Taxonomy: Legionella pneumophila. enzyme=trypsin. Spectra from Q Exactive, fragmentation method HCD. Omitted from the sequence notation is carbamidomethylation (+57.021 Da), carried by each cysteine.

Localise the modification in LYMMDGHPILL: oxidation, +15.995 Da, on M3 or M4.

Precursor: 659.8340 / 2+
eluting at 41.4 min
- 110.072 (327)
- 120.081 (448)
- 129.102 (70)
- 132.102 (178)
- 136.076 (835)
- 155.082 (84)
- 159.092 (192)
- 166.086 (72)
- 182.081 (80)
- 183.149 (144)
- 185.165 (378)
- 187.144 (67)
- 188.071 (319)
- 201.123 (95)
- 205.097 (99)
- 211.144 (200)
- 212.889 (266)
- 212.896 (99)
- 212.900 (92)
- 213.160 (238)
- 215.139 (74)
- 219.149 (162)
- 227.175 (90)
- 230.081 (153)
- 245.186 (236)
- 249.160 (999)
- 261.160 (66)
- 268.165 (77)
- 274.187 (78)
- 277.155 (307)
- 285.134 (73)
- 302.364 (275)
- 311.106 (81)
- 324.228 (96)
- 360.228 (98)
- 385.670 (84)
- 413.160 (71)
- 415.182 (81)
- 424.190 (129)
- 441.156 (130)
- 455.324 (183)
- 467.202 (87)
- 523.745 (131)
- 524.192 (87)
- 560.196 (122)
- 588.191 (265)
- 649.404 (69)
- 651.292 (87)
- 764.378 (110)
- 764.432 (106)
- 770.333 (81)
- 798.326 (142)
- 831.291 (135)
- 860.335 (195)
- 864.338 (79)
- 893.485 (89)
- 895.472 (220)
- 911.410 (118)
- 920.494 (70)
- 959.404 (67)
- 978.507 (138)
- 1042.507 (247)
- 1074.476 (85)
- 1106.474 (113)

The residue carrying it is M3: LYM(+15.99)MDGHPILL. Agreement with b3 at 424.190 and y8 at 895.472 is found for M3 but not for M4.

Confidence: 99%
Labelled peaks: {"249.16": "a2", "136.08": "Y immonium", "110.07": "H immonium", "277.16": "b2", "1042.51": "y9", "245.19": "y2", "895.47": "y8", "455.32": "y4", "132.10": "y1", "978.51": "y9-CH4SO", "441.16": "internal MDGH", "424.19": "b3", "764.43": "y7", "324.23": "internal PIL", "227.18": "y2-H2O", "1074.48": "b9", "864.34": "b7", "649.40": "y6"}